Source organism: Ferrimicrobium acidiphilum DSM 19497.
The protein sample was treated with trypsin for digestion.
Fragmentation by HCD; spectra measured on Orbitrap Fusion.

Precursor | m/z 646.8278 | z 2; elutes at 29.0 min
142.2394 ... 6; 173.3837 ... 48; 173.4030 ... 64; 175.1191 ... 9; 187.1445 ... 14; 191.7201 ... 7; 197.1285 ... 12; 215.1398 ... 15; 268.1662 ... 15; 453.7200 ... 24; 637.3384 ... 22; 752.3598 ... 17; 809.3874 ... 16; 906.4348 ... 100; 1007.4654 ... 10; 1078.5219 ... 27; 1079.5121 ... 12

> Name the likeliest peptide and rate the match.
{"ITATPGN[+0.9840]SFLDR": 0.98}

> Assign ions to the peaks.
175.1191: y1 | 637.3384: y5 | 752.3598: y6 | 809.3874: y7 | 906.4348: y8 | 453.7200: y8²⁺ | 1078.5219: y10 | 215.1398: b2 | 197.1285: b2-H2O | 268.1662: b3-H2O | 187.1445: a2

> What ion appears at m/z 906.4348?
The m/z 906.4348 peak is y8, meaning the last 8 residues (PGNSFLDR), charge 1+.